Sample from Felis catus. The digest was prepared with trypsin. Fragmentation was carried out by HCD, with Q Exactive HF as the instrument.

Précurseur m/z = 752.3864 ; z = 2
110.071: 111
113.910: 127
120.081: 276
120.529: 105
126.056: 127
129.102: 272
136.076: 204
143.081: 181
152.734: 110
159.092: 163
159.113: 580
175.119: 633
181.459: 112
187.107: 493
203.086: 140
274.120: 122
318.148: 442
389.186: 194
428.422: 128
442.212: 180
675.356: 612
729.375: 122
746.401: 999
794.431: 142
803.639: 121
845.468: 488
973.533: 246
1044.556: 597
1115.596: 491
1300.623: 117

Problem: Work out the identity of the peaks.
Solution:
| m/z | ion |
|---|---|
| 175.12 | y1 |
| 675.36 | y6 |
| 746.40 | y7 |
| 845.47 | y8 |
| 973.53 | y9 |
| 1044.56 | y10 |
| 1115.60 | y11 |
| 187.11 | b2 |
| 318.15 | b3 |
| 389.19 | b4 |
| 729.38 | y7-NH3 |
| 442.21 | b5-H2O |
| 159.11 | a2 |
| 143.08 | int. AA |
| 203.09 | int. MA |
| 274.12 | int. MAA |

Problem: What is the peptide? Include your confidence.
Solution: SVMAAAQVAGLNCLR, probability 0.99

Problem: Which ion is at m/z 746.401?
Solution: At m/z 746.401: y7, corresponding to the last 7 residues (AGLNCLR), charge 1+.

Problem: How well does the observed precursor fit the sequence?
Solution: By calculation the m/z is 752.3922, which means an error of -7.6 ppm.